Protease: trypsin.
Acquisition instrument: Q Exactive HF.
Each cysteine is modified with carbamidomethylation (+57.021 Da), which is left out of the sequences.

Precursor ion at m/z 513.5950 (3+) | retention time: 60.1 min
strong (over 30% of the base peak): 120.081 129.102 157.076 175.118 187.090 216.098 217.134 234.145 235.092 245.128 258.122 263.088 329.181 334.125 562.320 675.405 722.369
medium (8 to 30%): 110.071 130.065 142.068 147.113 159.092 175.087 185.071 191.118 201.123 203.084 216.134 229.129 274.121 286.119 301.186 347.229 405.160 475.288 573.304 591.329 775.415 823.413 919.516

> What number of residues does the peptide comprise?
Number of residues: 15.

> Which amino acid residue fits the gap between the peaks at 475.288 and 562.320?
The observed gap, 87.032, agrees with the residue mass of serine (S), 87.032.

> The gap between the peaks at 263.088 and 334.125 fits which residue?
A residue mass of 71.037, that of alanine (A), matches the observed gap of 71.037.

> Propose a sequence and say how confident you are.
MMAASQPFISGAISK
Est. probability: 99%

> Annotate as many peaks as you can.
120.081: F immonium, 129.102: y1-H2O, 147.113: y1, 201.123: y4-NH3^2, 203.084: internal-MA, 216.098: internal-SQ, 216.134: y2-H2O, 217.134: internal-PF-CO, 234.145: y2, 235.092: a2, 245.128: internal-PF, 263.088: b2, 274.121: internal-MAA, 329.181: internal-ISGA, 334.125: b3, 347.229: y3, 405.160: b4, 475.288: y5, 562.320: y6, 573.304: internal-PFISGA, 675.405: y7, 919.516: y9

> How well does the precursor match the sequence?
Calculated m/z 513.5950 implies an error of -0.1 ppm.

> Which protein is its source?
Vitamin B12-dependent ribonucleotide reductase (SAMN04488557_1937, A0A1I7NFM8, Hyphomicrobium facile), residues 867 to 881; the same sequence is also encoded elsewhere (other genes: 1).

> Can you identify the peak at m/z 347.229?
Peak m/z 347.229 -> y3: the last 3 residues (ISK), charge 1+.